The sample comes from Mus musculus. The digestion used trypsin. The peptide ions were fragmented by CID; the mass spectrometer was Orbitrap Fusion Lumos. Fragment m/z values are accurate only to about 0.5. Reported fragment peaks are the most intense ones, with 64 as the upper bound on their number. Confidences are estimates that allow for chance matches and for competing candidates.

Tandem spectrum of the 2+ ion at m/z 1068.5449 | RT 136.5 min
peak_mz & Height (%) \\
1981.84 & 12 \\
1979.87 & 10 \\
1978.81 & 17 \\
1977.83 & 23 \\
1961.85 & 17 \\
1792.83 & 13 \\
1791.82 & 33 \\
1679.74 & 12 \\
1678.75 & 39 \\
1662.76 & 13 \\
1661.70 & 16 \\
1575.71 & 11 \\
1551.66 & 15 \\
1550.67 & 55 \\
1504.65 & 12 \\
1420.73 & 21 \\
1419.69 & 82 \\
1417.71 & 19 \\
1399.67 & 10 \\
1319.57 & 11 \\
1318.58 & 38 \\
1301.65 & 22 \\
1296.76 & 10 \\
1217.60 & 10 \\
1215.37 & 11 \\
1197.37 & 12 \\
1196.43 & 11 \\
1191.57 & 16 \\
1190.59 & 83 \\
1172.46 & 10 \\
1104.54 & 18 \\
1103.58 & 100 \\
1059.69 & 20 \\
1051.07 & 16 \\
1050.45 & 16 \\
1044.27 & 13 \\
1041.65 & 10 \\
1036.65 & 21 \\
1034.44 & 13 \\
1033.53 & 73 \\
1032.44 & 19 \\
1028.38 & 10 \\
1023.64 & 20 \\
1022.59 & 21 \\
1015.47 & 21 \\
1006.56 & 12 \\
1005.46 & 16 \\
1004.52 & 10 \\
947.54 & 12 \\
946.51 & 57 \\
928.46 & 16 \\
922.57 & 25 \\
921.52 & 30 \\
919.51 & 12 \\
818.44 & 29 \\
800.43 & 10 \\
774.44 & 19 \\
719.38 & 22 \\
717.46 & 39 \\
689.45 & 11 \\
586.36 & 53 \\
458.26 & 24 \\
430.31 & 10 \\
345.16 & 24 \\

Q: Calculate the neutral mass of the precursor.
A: That works out to 2135.075 Da: (m/z − 1.00728) × 2.

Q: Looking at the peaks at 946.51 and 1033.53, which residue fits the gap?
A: Taking the difference yields 87.02, in agreement with serine (S), residue mass 87.03.

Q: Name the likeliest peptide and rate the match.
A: (tmt)-DIQMTQSPSSLSASLGER [almost certain, 99%]

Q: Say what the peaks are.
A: 1103.58 (y11); 1190.59 (y12); 1419.69 (y14); 1033.53 (b7); 946.51 (b6); 1550.67 (y15); 586.36 (b3); 717.46 (b4); 1678.75 (y16); 1318.58 (y13); 1791.82 (y17); 818.44 (b5); 458.26 (b2); 345.16 (b1); 719.38 (y7); 1301.65 (y13-NH3); 1015.47 (b7-H2O); 1420.73 (y14 13C); 1059.69 (p-H2O++); 1417.71 (b11); 1104.54 (y11 13C); 1961.85 (b17); 1005.46 (a7); 1191.57 (y12 13C); 928.46 (b6-H2O); 1661.70 (y16-NH3); 1551.66 (y15 13C); 1792.83 (y17 13C); 1034.44 (b7 13C); 1679.74 (y16 13C); 919.51 (y9); 947.54 (b6 13C); 1504.65 (b12); 689.45 (a4); 1575.71 (b13); 1319.57 (y13 13C); 1217.60 (b9); 800.43 (b5-H2O); 1399.67 (b11-H2O); 430.31 (a2)

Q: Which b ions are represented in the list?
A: b1, b2, b3, b4, b5, b6, b7, b9, b11, b12, b13 and b17.

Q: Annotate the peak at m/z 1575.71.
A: At m/z 1575.71 the ion is b13, which denotes the first 13 residues (DIQMTQSPSSLSA), charge 1+.